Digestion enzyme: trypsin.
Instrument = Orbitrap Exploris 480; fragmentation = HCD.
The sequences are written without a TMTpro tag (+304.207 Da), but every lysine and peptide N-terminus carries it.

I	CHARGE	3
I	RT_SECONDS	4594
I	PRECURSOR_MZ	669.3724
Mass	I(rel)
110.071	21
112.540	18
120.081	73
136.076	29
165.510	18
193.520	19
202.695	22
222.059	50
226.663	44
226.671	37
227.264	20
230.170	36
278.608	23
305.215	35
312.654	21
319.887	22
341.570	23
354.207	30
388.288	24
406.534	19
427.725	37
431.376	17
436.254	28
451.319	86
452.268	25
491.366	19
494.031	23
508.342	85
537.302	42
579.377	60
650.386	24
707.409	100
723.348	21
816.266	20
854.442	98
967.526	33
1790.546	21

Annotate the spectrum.
707.409 -> b(4), 854.442 -> b(5), 451.319 -> y(1), 508.342 -> y(2), 579.377 -> y(3), 537.302 -> b(2), 305.215 -> whole tag, 967.526 -> b(6), 436.254 -> b(1), 650.386 -> b(3)

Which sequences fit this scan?
MTIGM[Oxidation]LIESMAGK
Confidence: firm, 99%

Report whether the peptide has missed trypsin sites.
Zero missed sites.

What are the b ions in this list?
b1, b2, b3, b4, b5 and b6.